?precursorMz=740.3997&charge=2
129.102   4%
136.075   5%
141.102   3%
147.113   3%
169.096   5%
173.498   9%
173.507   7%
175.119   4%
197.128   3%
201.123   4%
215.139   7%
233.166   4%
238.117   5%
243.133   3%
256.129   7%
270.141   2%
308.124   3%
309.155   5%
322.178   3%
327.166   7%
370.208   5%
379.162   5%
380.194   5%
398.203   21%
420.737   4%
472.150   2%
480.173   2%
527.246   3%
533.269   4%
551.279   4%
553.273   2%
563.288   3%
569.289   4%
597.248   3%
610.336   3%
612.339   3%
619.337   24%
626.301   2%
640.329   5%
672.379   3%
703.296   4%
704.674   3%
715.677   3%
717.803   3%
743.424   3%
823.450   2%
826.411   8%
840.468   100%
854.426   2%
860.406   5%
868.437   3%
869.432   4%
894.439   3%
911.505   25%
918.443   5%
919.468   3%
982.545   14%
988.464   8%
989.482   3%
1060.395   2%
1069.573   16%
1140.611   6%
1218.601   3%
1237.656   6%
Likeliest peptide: ELPASAAPAGAANLAR - 99%
Modifications: none | Chemical formula: C63H106N20O21 | Bonds covered: 8 of 15 | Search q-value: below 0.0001 | Precursor neutral mass: 1478.785 Da
Fragment matches:
129.102   4% "unassigned"
136.075   5% "unassigned"
141.102   3% "int. PA-CO"
147.113   3% "unassigned"
169.096   5% "int. PA"
173.498   9% "unassigned"
173.507   7% "unassigned"
175.119   4% "y1"
197.128   3% "unassigned"
201.123   4% "unassigned"
215.139   7% "a2"
233.166   4% "unassigned"
238.117   5% "int. PAS-H2O"
243.133   3% "b2"
256.129   7% "int. PAS"
270.141   2% "unassigned"
308.124   3% "unassigned"
309.155   5% "unassigned"
322.178   3% "b3-H2O"
327.166   7% "int. PASA"
370.208   5% "int. AANL"
379.162   5% "unassigned"
380.194   5% "unassigned"
398.203   21% "int. PASAA"
420.737   4% "y9++"
472.150   2% "unassigned"
480.173   2% "unassigned"
527.246   3% "unassigned"
533.269   4% "unassigned"
551.279   4% "b6-H2O"
553.273   2% "unassigned"
563.288   3% "unassigned"
569.289   4% "b6"
597.248   3% "unassigned"
610.336   3% "y14-H2O++"
612.339   3% "unassigned"
619.337   24% "y14++"
626.301   2% "unassigned"
640.329   5% "b7"
672.379   3% "y7"
703.296   4% "unassigned"
704.674   3% "unassigned"
715.677   3% "unassigned"
717.803   3% "unassigned"
743.424   3% "unassigned"
823.450   2% "y9-NH3"
826.411   8% "unassigned"
840.468   100% "y9"
854.426   2% "unassigned"
860.406   5% "unassigned"
868.437   3% "unassigned"
869.432   4% "unassigned"
894.439   3% "unassigned"
911.505   25% "y10"
918.443   5% "unassigned"
919.468   3% "unassigned"
982.545   14% "y11"
988.464   8% "unassigned"
989.482   3% "unassigned"
1060.395   2% "unassigned"
1069.573   16% "y12"
1140.611   6% "y13"
1218.601   3% "unassigned"
1237.656   6% "y14"

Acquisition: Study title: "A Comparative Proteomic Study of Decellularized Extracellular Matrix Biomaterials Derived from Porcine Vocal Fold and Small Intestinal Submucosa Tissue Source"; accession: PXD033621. Derived from Sus scrofa. The sample: material: vocal fold; treatment: native (not decellularized). The proteins underwent trypsin digestion. Mass spectrometer: Orbitrap Fusion.